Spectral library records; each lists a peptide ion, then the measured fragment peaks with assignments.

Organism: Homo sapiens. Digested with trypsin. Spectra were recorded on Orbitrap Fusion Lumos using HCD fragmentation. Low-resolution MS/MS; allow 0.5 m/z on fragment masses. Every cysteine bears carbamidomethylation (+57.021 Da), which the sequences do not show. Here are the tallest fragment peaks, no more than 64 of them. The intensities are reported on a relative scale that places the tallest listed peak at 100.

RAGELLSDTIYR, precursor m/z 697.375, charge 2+
129.01	6	a1
136.09	10	Imm-Y
158.01	5	y1-NH3
171.10	5	?
175.07	28	y1
183.09	6	?
185.08	5	?
200.13	13	a2
201.17	10	?
228.16	12	b2
229.09	6	?
261.30	6	?
286.05	5	?
294.20	5	?
321.11	19	y2-NH3
324.13	5	?
327.19	9	?
328.17	8	?
338.08	7	y2
339.18	5	?
359.11	5	?
369.12	5	?
374.13	8	?
407.23	8	?
414.12	14	b4
435.23	15	?
452.15	5	?
472.34	7	?
506.13	5	?
527.31	6	b5
534.20	8	y4-H2O
551.26	8	?
552.22	41	y4
553.22	12	y4 isotope
675.50	9	?
679.39	42	?
680.38	88	?
688.85	100	?
689.81	11	?
825.25	6	b8-NH3
842.32	42	b8
843.32	14	b8 isotope
925.43	5	b9-H2O
926.36	5	b9-NH3
943.38	13	b9
944.41	4	b9 isotope
966.32	10	?
967.31	10	?
968.32	8	?
980.46	14	y8
981.46	6	y8 isotope
1028.49	5	a10
1056.49	23	b10
1065.39	11	?
1066.42	16	?
1067.45	9	?
1165.45	6	?
1166.48	11	y10
1191.57	6	a11
1219.54	12	b11
1220.66	10	b11 isotope
1237.52	12	y11
1238.53	7	y11 isotope
1334.63	7	?
Estimated probability: 0.99

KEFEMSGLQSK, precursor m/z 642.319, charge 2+
129.15	82	y1-H2O
130.08	26	?
132.05	11	?
147.08	15	y1
159.06	10	?
171.04	11	?
187.11	24	?
213.19	12	?
216.08	13	y2-H2O
234.17	38	y2
240.16	39	b2-H2O
241.10	19	?
242.05	9	?
244.10	10	?
246.13	58	?
258.11	17	b2
274.09	47	?
344.17	13	y3-H2O
345.18	19	y3-NH3
361.10	10	?
362.16	15	y3
387.17	11	b3-H2O
388.17	10	?
394.09	15	?
405.14	9	b3
426.10	9	?
444.17	11	?
497.36	8	?
523.19	10	?
532.22	17	y5
533.28	11	?
619.32	29	y6
620.33	17	?
624.28	26	?
625.28	17	?
633.67	15	?
634.38	36	?
666.19	15	?
725.25	60	?
750.34	23	y7
751.27	23	?
752.24	10	?
753.29	25	?
824.32	25	?
879.38	16	y8
880.36	19	?
922.40	11	b8
923.35	14	?
925.34	29	?
939.37	10	?
976.38	11	?
994.37	9	?
996.38	11	?
1012.39	100	?
1026.43	44	y9
1027.37	69	?
1028.42	29	?
1050.39	8	b9
1051.41	11	?
1138.42	22	?
1139.46	8	?
1155.43	22	y10
1156.48	50	?
1157.45	22	?
Estimated probability: 0.99

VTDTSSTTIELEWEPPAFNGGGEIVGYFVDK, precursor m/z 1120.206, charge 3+
159.05	10	Imm-W
243.16	3	?
262.14	11	y2
266.09	6	?
298.13	3	b3-H2O
316.21	5	b3
361.19	7	y3
362.19	4	?
368.16	3	?
385.18	4	?
413.18	5	?
508.24	11	y4
509.17	4	y4 isotope
527.21	5	?
528.18	3	?
671.28	3	y5
728.31	13	y6
729.26	9	?
730.35	4	?
757.24	5	?
758.19	4	?
775.31	4	b8-H2O
789.27	3	?
827.32	15	y7
828.35	10	y7 isotope
829.33	3	?
835.66	5	y16++
836.49	4	?
870.42	3	?
875.71	8	y17-NH3++
884.15	100	y17++
884.99	56	?
886.03	5	?
888.30	5	b9-H2O
940.40	9	y8
941.37	7	?
942.38	4	?
999.36	3	?
1035.40	3	b10
1036.38	3	?
1039.47	6	?
1040.43	6	?
1096.44	5	?
1097.49	5	?
1183.48	3	y11
1240.56	8	y12
1241.56	8	?
1242.52	5	?
1259.52	5	b12-H2O
1260.47	6	?
1354.54	6	y13
1355.57	6	?
1356.56	4	?
1407.56	3	?
1501.59	3	y14
1502.56	3	y14 isotope
1621.66	4	?
1669.69	3	y16
1670.68	6	?
1671.68	3	?
1766.75	9	y17
1767.70	14	?
1768.70	11	?
1769.67	3	?
Estimated probability: 0.99